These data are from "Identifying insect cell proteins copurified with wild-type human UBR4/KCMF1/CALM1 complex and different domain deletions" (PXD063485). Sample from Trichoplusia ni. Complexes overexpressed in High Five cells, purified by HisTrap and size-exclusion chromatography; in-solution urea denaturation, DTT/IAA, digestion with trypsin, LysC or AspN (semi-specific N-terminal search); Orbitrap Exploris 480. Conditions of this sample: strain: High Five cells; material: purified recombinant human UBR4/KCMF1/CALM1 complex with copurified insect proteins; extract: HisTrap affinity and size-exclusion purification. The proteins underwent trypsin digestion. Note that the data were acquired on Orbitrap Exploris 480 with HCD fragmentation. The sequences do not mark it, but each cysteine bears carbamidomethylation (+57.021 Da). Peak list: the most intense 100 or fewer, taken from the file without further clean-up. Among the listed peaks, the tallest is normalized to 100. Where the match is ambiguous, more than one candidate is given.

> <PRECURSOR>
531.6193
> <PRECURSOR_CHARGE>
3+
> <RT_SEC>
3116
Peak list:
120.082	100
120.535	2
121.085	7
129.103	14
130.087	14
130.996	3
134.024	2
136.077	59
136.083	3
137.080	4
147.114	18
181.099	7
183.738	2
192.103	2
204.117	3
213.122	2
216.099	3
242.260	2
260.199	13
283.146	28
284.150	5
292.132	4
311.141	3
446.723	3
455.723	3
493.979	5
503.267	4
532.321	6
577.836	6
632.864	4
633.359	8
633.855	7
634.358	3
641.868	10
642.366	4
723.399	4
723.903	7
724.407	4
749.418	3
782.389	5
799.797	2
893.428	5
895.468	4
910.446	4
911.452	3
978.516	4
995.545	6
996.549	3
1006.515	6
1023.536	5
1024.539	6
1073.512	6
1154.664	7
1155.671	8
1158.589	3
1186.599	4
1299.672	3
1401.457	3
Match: FYQSYDRLFILK, 98%
Elemental formula: C78H113N17O19
Calculated mass: 1591.8399 Da
Bond coverage: 6 of 11
Protein: Phosphatidylinositol 5-phosphate 4-kinase type-2 alpha isoform X1 (LOC113493839, A0A7E5VHE1)
Location: 189-200
Taxon: Trichoplusia ni
Measured neutral mass: 1591.836 Da
Stretches of unproven order: S4-L8, F9-I10
Annotated peaks:
Imm-F: 120.08
Imm-F M+1: 121.09
y1-18: 129.10
y1-17: 130.09
Imm-Y: 136.08
Imm-Y M+1: 137.08
y1: 147.11
QS internal: 216.10
y2: 260.20
a2: 283.15
a2 M+1: 284.15
YQ internal: 292.13
b2: 311.14
y9(2+): 577.84
y10-18(2+): 632.86
y10-17(2+): 633.36
y10-17(2+) M+1: 633.86
y10-17(2+) M+2: 634.36
y10(2+): 641.87
y10(2+) M+1: 642.37
y11(2+): 723.40
y11(2+) M+1: 723.90
y11(2+) M+2: 724.41
b8: 1073.51
y9: 1154.66
y9 M+1: 1155.67